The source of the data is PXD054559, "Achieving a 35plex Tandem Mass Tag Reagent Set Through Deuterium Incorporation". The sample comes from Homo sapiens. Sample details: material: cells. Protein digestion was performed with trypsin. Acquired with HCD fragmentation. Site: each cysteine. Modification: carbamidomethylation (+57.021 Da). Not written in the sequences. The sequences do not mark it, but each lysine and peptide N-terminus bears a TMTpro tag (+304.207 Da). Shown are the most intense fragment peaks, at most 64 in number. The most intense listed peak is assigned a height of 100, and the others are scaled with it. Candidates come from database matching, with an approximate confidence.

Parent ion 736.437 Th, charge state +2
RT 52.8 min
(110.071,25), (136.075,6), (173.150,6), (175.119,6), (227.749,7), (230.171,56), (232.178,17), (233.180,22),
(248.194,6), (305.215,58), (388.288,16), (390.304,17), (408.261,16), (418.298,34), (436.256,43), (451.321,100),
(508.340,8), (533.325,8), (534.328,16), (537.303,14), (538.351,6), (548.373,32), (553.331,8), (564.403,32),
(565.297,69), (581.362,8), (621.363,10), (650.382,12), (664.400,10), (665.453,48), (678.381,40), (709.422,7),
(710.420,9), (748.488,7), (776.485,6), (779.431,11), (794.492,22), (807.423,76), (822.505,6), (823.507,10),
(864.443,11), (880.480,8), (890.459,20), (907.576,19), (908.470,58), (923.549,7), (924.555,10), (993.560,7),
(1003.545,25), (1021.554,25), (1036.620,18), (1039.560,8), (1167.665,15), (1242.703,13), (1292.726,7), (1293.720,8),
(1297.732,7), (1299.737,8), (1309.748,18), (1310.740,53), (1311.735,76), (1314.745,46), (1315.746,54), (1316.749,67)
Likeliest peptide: MELETIK (confidence 0.99)
Modifications: only the fixed ones
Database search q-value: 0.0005
Source protein: Nuclear distribution protein nudE homolog 1 (NDE1, Q9NXR1)
Protein positions: 73-79
Protein's organism: Homo sapiens
Observed mass: 1470.859 Da
Ion assignments: 451.321 y1, 564.403 y2, 665.453 y3, 794.492 y4, 907.576 y5, 1036.620 y6, 436.256 b1, 565.297 b2, 678.381 b3, 807.423 b4, 908.470 b5, 1021.554 b6, 776.485 y4-H2O, 890.459 b5-H2O, 1003.545 b6-H2O, 408.261 a1, 537.303 a2, 650.382 a3, 779.431 a4, 880.480 a5, 993.560 a6, 305.215 whole tag